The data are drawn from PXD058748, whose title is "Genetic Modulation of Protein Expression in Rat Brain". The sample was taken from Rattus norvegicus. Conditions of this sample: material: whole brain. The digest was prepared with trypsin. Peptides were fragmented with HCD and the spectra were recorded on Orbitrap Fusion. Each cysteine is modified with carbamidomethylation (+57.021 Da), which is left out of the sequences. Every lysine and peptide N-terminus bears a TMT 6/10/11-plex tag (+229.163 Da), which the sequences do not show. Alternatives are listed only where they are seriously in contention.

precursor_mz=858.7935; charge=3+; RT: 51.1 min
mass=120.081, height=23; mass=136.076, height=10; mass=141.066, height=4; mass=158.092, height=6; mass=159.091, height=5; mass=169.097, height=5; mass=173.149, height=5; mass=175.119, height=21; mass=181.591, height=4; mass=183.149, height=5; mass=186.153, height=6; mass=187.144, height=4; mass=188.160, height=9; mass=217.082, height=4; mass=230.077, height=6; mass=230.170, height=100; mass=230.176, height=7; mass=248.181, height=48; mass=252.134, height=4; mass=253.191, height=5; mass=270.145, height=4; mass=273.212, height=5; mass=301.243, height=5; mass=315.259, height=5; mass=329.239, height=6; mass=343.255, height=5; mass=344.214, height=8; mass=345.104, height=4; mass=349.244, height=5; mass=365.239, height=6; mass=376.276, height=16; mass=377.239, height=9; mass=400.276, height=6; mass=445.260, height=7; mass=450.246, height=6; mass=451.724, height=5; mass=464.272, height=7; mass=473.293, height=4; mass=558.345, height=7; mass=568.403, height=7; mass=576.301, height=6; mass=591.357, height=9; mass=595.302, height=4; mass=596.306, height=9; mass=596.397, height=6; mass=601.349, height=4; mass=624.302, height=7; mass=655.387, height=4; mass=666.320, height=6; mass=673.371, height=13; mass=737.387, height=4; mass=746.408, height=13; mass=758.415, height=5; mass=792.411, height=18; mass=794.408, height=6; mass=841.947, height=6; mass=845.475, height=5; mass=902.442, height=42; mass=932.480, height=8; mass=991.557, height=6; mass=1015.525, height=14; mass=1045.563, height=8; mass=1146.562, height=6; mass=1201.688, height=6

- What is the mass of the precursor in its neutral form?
  Taking the proton mass 1.00728 off the m/z and then multiplying by 3 gives 2573.359 Da.

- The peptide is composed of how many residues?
  It contains 18 residues.

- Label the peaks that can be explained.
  {"175.119": "y1", "450.246": "y3", "666.320": "y5", "991.557": "y8", "377.239": "b1", "464.272": "b2", "624.302": "b3", "737.387": "b4", "794.408": "b5", "792.411": "b10(2+)", "841.947": "b11(2+)", "158.092": "y1-17", "349.244": "a1", "596.306": "a3", "120.081": "imm. F", "230.170": "tag ion"}

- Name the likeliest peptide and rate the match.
  FSCLGTTDKDVLISEFQR
Estimated confidence: 0.99

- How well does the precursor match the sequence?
  The computed m/z is 858.7928; the error is therefore +0.8 ppm.

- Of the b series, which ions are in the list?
  b1, b2, b3, b4, b5, b10 and b11.

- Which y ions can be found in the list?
  y1, y3, y5 and y8.